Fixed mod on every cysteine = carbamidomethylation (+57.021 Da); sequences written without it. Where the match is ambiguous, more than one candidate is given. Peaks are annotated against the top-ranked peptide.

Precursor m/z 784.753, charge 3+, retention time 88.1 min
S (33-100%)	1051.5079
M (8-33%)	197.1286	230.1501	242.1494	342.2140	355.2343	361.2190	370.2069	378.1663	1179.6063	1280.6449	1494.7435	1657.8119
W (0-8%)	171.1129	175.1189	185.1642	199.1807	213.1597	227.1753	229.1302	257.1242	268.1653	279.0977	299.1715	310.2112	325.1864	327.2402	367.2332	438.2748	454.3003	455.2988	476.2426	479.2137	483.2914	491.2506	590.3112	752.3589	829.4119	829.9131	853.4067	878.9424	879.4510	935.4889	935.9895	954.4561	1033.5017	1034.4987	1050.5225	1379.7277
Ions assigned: internal LG (171.11) | y1 (175.12) | internal LV-CO (185.16) | internal LL-CO (199.18) | internal LV (213.16) | internal LL (227.18) | internal TK (230.15) | b3 (242.15) | internal YD (279.10) | b4 (299.17) | a5 (342.21) | internal LGAL (355.23) | y3 (361.22) | b5 (370.21) | internal VYD (378.17) | a6 (455.30) | y4 (476.24) | internal YDVT (479.21) | b6 (483.29) | internal LVYD (491.25) | y10 2+ (590.31) | y6 (752.36) | y14 2+ (829.41) | y14 2+ iso1 (829.91) | y7 (853.41) | y15 2+ (878.94) | y15 2+ iso1 (879.45) | y16 2+ (935.49) | y16 2+ iso1 (935.99) | y8 (954.46) | y9-H2O (1033.50) | y9-NH3 (1034.50) | y9 (1051.51) | y10 (1179.61) | y11 (1280.64) | y12 (1379.73) | y13 (1494.74) | y14 (1657.81)
Proposed peptides:
1. GALGALLVYDVTKPTTFEN[Deamidated]VSR 0.98
Molecular formula: C106H170N26O34
Calculated monoisotopic mass: 2351.2373 Da
Matched intensity: 90%
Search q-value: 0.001
Residues whose order the peaks leave open: G1-L3, F17-E18, V20-S21

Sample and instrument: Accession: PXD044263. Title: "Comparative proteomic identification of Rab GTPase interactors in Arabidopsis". The specimen is from Arabidopsis thaliana. The sample: strain: Col-0; material: roots; treatment: naphthyl acetic acid; dose: 5 µM; time: 3 days after treatment (17 days growth); medium: 0.3x Murashige and Skoog, 1% sucrose, liquid; extract: anti-GFP co-immunoprecipitation of crosslinked microsomes. The proteins were cleaved with trypsin. The spectra were recorded on Q Exactive.